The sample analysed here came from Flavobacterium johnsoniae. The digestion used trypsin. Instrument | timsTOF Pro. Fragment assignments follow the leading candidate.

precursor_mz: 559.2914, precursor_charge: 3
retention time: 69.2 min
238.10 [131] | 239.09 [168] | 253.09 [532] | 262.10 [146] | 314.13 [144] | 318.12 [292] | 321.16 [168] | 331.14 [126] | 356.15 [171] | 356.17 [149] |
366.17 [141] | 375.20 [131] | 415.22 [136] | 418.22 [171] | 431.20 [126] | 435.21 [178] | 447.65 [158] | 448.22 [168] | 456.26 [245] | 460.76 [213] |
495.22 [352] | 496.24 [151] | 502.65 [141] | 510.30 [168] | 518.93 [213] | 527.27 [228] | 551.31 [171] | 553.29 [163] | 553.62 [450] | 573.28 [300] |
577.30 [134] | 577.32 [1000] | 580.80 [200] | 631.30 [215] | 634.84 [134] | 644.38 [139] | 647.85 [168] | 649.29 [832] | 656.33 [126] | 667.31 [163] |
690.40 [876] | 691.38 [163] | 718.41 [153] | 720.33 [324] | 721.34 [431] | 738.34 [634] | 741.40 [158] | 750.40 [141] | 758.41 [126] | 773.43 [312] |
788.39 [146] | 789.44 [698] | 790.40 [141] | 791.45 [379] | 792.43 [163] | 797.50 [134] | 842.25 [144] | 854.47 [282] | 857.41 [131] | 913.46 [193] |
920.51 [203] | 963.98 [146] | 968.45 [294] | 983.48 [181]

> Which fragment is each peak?
y5 at 577.32, y6 at 690.40, y7 at 791.45, b2 at 253.09, b3 at 366.17, b4 at 495.22, b6 at 667.31, b7 at 738.34, y7-H2O at 773.43, y8-H2O at 920.51, y8-H2O²⁺ at 460.76, b6-H2O at 649.29, b7-H2O at 720.33, b9-H2O at 968.45, precursor-H2O³⁺ at 553.29, precursor-NH3³⁺ at 553.62, int(LEAT) at 415.22

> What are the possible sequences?
DHLEATAFTITDTLK (firm)